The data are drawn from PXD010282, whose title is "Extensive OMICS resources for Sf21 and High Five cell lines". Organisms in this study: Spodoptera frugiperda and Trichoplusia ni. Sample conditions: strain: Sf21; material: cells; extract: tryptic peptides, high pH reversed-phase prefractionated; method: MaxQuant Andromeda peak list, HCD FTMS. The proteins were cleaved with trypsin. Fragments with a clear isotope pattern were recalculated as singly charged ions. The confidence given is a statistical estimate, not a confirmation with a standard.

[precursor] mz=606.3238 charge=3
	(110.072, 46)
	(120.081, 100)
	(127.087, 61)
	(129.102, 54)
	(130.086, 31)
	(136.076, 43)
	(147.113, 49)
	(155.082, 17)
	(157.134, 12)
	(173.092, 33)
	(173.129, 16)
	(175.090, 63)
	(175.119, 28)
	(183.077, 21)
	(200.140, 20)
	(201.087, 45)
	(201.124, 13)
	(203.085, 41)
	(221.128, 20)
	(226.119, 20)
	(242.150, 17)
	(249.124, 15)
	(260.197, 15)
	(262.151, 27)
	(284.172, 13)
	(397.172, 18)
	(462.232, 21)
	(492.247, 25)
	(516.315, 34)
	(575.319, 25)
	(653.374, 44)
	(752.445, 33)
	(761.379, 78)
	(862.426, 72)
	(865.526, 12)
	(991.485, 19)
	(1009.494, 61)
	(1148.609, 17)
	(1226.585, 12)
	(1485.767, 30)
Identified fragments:
147.113	y1 +K
260.197	y2 +I
516.315	y5 +GQA
653.374	y6 +H
752.445	y7 +V
865.526	y8 +I
1148.609	y11 +N(-17.03)GE
201.087	b2 +EA
129.102	y1-H2O
130.086	y1-NH3
183.077	b2-H2O
173.092	a2
397.172	internal LN(-17.03)GE
110.072	imm(H)
Peptide candidates:
* EAIQNLN(-17.03)GEIVHGQAIK: low, 40%
* EAIQN(-17.03)LNGEIVHGQAIK: very low, 20%
* EAIQ(-17.03)NLNGEIVHGQAIK: very low, 10%
Observed mass: 1815.950 Da